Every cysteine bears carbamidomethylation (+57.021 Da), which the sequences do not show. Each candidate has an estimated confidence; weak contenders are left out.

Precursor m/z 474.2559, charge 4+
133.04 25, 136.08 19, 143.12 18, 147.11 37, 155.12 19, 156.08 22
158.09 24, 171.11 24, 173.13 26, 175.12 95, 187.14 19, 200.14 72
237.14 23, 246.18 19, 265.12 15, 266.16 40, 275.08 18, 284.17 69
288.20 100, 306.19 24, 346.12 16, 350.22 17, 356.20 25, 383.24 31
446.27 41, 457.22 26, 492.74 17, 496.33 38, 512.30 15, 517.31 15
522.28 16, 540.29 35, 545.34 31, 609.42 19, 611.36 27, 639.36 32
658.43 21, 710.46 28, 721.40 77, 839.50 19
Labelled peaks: y1 at 147.11, y2 at 284.17, y3 at 383.24, y4 at 496.33, y5 at 609.42, y6 at 710.46, y7 at 839.50, b3 at 356.20, b5 at 540.29, b6 at 639.36, b8(2+) at 457.22, b9(2+) at 492.74, y2-H2O at 266.16, b5-H2O at 522.28, a5 at 512.30, a6 at 611.36, CNA internal at 346.12, LVH internal at 350.22, imm. C(cam) at 133.04
Rank 1: AQRPSVCNAAETLLVHK (near certain, 99%)
Mods: only the fixed ones
Elemental formula: C80H136N26O25S
Monoisotopic mass: 1892.9891 Da
Precursor mass error: +2.9 ppm
Backbone bonds with an ion: 12 of 16
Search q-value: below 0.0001
Protein's organism: Streptomyces peucetius
Residues whose order the peaks leave open: A1-R3, P4-S5, C7-N8

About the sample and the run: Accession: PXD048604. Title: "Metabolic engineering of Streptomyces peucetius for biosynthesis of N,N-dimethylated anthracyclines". The sample originates from Streptomyces peucetius subsp. caesius. Proteolytic enzyme: trypsin. The instrument was Q Exactive HF, and the fragmentation method was HCD.